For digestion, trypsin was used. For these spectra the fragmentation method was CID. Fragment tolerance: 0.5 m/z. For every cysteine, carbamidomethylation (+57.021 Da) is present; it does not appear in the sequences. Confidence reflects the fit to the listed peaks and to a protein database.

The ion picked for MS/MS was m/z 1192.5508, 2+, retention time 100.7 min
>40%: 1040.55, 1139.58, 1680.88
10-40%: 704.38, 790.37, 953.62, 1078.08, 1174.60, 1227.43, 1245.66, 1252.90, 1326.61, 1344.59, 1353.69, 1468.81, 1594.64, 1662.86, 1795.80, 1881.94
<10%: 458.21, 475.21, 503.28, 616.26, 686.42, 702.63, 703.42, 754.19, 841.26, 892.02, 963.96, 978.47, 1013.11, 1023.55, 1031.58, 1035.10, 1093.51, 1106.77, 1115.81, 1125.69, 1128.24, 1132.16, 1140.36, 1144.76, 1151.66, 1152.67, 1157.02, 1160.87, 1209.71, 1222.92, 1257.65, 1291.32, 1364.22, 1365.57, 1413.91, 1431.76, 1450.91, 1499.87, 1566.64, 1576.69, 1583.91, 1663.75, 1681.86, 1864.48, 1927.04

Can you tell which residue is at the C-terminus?
K, that is, lysine.

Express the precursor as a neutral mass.
Evaluating 2 × (m/z − 1.00728) gives 2383.087 Da.

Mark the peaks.
503.28 -> y4 | 616.26 -> y5 +I | 703.42 -> y6 +S | 790.37 -> y7 +S | 953.62 -> y8 +Y | 1040.55 -> y9 +S | 1139.58 -> y10 +V | 1252.90 -> y11 +I | 1353.69 -> y12 +T | 1468.81 -> y13 +D | 1583.91 -> y14 +D | 1680.88 -> y15 +P | 1795.80 -> y16 +D | 1927.04 -> y17 +M | 963.96 -> y17++ | 1078.08 -> y19++ +LD | 458.21 -> b4 | 704.38 -> b6 +MD | 1031.58 -> b9 +PDD | 1245.66 -> b11 +TI | 1344.59 -> b12 +V | 1431.76 -> b13 +S | 1594.64 -> b14 +Y | 1881.94 -> b17 +SSI | 1023.55 -> y9-NH3 | 1450.91 -> y13-H2O | 1662.86 -> y15-H2O | 1227.43 -> b11-H2O | 1326.61 -> b12-H2O | 1576.69 -> b14-H2O

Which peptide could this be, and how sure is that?
TQLDMDPDDTIVSYSSIQNNK 0.99

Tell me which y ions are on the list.
y4, y5, y6, y7, y8, y9, y10, y11, y12, y13, y14, y15, y16, y17 and y19.

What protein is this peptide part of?
Probable GTP-binding protein EngB (engB, A6QHK7), residues 163 to 183.

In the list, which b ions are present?
b4, b6, b9, b11, b12, b13, b14 and b17.

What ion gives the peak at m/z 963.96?
That's y17++ at m/z 963.96, in other words the last 17 residues (MDPDDTIVSYSSIQNNK), charge 2+.